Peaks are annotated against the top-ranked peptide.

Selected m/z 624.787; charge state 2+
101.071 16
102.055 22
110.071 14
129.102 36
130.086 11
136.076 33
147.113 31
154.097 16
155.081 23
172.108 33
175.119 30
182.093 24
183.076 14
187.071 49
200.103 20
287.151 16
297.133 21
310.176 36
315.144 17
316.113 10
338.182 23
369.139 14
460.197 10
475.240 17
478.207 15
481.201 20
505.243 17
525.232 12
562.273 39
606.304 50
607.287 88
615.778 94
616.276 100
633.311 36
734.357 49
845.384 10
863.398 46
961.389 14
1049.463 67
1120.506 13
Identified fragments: y1 +R = 175.119 | y2 +Y = 338.182 | y3 +H = 475.240 | y4 +S = 562.273 | y5 +A = 633.311 | y6 +T = 734.357 | y7 +E = 863.398 | y9 +GE = 1049.463 | y9++ = 525.232 | y10 +A = 1120.506 | b2 +QA = 200.103 | y7-H2O = 845.384 | b2-H2O = 182.093 | b2-NH3 = 183.076 | b4-NH3 = 369.139 | a1 = 101.071 | a2 = 172.108 | precursor-H2O++ = 615.778 | precursor-NH3++ = 616.276 | internal GE = 187.071 | internal GEE = 316.113 | E immonium = 102.055 | H immonium = 110.071 | Y immonium = 136.076
Candidates, best first:
1. QAGEETASHYR | 99%
Theoretical neutral mass: 1247.5531 Da; Matched intensity: 65%; Cleavages seen: 9 of 10; From protein: Neurochondrin (NCDN, Q9UBB6); Observed mass: 1247.559 Da; Specificity: one end was not made by the enzyme

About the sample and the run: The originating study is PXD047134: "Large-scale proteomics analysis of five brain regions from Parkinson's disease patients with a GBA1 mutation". Sample species: Homo sapiens. The sample: material: brain tissue; clinical group: idiopathic Parkinson's disease. Digestion: trypsin. Mass spectrometer: Q Exactive HF. Fragmentation method: HCD.